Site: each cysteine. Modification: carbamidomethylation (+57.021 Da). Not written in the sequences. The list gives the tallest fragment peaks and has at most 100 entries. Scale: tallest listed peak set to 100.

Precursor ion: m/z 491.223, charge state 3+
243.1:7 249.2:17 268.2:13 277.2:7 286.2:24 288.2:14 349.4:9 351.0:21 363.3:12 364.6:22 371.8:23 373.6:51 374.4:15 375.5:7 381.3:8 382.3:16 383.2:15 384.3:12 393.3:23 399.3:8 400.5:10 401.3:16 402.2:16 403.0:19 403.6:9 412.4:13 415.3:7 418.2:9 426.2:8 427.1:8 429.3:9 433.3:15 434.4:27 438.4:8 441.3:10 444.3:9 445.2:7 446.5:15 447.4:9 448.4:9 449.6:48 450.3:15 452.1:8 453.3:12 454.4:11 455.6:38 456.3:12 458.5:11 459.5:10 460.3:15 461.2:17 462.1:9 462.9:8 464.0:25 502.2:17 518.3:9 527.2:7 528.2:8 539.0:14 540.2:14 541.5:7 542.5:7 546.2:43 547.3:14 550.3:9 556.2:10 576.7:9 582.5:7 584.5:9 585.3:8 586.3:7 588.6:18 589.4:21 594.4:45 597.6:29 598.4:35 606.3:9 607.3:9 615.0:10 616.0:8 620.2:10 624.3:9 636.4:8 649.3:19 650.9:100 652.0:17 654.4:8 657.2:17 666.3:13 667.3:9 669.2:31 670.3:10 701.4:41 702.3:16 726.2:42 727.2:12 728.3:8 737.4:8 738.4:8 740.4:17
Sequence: CHEEIGPFTDTR(+10)
Conf.: 99%
Bonds covered: 6 of 11
Peaks accounted for:
- 286.2: y2
- 502.2: y4
- 649.3: y5
- 373.6: y6²⁺
- 556.2: b4
- 669.2: b5
- 726.2: b6
- 412.4: b7²⁺
- 527.2: b9-H2O²⁺
- 670.3: b5 13C
- 727.2: b6 13C

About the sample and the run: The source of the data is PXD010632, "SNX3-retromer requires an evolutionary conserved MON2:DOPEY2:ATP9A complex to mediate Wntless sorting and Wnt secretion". Taxonomy: Homo sapiens. The sample: strain: RPE-1; material: cell lysate; extract: GFP nanotrap immunoprecipitation; silac channels: GFP (light), GFP-SNX3 (medium), GFP-SNX12 (heavy). Digest: trypsin. Tandem mass spectra were obtained on LTQ Orbitrap Velos by means of CID fragmentation. Fragment masses are of low resolution, good to about 0.5 m/z.